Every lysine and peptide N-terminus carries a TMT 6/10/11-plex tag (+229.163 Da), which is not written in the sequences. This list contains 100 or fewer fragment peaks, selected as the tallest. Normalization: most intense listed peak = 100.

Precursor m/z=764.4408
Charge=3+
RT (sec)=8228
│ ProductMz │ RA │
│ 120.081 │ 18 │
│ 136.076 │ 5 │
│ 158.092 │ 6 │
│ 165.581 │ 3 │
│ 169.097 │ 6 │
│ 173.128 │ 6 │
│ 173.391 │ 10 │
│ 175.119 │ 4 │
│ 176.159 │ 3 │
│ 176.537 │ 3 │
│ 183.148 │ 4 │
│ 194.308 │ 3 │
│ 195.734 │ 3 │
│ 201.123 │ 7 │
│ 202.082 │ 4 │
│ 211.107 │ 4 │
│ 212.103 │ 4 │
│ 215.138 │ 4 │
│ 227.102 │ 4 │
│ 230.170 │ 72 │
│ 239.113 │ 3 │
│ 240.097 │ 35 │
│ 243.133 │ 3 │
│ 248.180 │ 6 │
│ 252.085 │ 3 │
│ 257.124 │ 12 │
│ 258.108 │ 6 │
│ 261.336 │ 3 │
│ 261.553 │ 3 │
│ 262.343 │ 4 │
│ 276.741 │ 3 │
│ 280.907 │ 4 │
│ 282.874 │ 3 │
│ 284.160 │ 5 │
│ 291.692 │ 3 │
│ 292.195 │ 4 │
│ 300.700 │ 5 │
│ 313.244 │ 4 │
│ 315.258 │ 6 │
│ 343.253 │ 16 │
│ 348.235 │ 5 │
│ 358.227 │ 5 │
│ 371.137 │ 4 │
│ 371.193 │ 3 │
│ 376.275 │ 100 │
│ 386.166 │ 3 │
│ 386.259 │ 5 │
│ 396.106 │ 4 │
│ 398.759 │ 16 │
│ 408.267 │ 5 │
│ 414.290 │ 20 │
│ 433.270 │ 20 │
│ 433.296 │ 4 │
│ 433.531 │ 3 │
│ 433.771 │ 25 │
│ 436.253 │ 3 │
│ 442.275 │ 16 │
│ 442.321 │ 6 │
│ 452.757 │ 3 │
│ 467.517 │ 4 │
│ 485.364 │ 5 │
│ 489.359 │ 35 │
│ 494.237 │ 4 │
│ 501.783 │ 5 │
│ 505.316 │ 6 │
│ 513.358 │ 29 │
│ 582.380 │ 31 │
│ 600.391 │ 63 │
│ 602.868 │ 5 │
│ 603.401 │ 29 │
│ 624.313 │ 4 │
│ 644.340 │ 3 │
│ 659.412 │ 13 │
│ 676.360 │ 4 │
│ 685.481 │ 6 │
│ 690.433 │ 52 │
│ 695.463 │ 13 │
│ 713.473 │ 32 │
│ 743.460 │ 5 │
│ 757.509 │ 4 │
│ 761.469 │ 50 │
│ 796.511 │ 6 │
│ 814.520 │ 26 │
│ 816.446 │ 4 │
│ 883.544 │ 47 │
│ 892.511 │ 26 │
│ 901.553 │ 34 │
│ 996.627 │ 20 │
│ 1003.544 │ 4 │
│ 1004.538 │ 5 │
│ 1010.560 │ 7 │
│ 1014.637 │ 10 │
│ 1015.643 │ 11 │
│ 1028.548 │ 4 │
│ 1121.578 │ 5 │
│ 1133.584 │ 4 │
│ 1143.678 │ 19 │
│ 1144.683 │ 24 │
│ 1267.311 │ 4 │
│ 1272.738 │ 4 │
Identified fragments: {"376.275": "y1 +K", "489.359": "y2 +L", "603.401": "y3 +N", "690.433": "y4 +S", "761.469": "y5 +A", "892.511": "y6 +M", "343.253": "b1 +L", "414.290": "b2 +A", "513.358": "b3 +V", "600.391": "b4 +S", "713.473": "b5 +I", "814.520": "b6 +T", "901.553": "b7 +S", "1014.637": "b8 +L", "1143.678": "b9 +E", "743.460": "y5-H2O", "1003.544": "y7-NH3", "501.783": "y7-H2O^2", "582.380": "b4-H2O", "695.463": "b5-H2O", "796.511": "b6-H2O", "883.544": "b7-H2O", "996.627": "b8-H2O", "315.258": "a1", "485.364": "a3", "685.481": "a5", "173.128": "internal SI-CO", "201.123": "internal SI", "202.082": "internal SN", "215.138": "internal IT", "240.097": "internal EQ-H2O", "243.133": "internal LE", "257.124": "internal QQ", "258.108": "internal EQ", "371.193": "internal LEQ", "386.166": "internal EQQ", "230.170": "whole tag", "1015.643": "b8 13C", "1144.683": "b9 13C"}
Possible identities: {"LAVSITSLEQQMASNLK": "99%"}
PTMs: only the fixed ones; Monoisotopic mass: 2290.2972 Da; Error: +1.5 ppm; Explained intensity: 72%; Neutral mass: 2290.301 Da; Residues the ladder does not order: none

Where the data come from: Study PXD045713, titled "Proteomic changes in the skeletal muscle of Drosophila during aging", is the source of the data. The material is from Drosophila melanogaster. Experimental condition: run type: fraction series; strain: w1118; material: thorax (skeletal muscle), male; mixed conditions: age 1 week and 8 weeks; fraction: 8. Proteolytic enzyme: trypsin. Data were collected with HCD fragmentation on Orbitrap Fusion.